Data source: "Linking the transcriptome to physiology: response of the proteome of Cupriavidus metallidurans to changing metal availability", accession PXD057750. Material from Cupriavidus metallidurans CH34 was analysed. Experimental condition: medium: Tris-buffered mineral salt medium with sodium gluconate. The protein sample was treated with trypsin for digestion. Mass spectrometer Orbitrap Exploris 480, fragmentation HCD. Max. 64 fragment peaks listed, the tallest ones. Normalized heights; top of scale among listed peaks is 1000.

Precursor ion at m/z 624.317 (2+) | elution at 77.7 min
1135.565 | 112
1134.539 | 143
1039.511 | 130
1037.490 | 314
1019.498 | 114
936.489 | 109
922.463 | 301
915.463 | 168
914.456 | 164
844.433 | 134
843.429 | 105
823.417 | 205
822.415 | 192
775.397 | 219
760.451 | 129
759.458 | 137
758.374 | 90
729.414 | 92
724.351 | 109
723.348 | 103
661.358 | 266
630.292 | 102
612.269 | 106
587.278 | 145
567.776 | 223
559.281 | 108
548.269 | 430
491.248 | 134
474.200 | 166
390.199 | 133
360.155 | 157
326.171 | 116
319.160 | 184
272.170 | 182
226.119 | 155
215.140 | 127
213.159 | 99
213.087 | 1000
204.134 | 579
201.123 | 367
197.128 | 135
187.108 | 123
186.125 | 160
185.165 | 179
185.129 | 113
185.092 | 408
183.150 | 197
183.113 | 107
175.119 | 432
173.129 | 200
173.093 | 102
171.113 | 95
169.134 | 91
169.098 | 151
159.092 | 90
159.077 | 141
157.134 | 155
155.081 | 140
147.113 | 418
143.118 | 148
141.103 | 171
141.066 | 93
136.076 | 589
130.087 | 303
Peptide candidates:
- LPDFNLGTADGK - high, 99%
Mods: none; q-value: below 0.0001; Protein's organism: Cupriavidus metallidurans; Order taken from the database: none
Interpreted peaks:
y1-NH3: 130.087
y1: 147.113
a2: 183.150
y2-H2O: 186.125
y2-NH3: 187.108
y2: 204.134
y3: 319.160
b3: 326.171
int. PDF: 360.155
y4: 390.199
int. PDFN: 474.200
y5: 491.248
y6: 548.269
y11(2+): 567.776
b5: 587.278
y7: 661.358
y8-NH3: 758.374
y8: 775.397
y9: 922.463
y10: 1037.490
y11: 1134.539